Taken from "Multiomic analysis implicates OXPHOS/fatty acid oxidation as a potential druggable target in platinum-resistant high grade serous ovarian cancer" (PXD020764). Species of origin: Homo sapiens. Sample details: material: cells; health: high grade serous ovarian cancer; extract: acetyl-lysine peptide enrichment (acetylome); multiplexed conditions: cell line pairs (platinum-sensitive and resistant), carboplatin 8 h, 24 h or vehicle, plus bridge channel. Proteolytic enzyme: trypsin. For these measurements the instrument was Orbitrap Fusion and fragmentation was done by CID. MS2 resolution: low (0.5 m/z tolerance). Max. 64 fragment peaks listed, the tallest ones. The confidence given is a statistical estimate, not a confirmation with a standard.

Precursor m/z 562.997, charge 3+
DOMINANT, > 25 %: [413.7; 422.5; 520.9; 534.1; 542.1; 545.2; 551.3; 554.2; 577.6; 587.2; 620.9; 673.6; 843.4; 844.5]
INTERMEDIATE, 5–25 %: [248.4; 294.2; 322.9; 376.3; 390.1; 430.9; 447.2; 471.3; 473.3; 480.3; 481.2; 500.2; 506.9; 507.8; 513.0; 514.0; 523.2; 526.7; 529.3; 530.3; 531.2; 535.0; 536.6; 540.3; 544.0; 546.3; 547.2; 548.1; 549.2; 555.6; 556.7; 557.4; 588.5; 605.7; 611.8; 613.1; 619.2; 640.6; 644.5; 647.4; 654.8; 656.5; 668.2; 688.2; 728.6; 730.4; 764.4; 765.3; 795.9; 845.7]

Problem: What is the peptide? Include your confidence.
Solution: (+229.16)-ILMSK(+42.01)PVLSGGTGR (confidence 99%)

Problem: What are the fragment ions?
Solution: 390.1 is y4, 422.5 is y9²⁺, 447.2 is y5, 471.3 is b6²⁺, 520.9 is b7²⁺, 534.1 is y6, 535.0 is y6 isotope, 577.6 is b8²⁺, 587.2 is b3, 611.8 is b9-H2O²⁺, 620.9 is b9²⁺, 647.4 is y7, 728.6 is b12²⁺, 843.4 is y9, 844.5 is b5, 845.7 is b5 isotope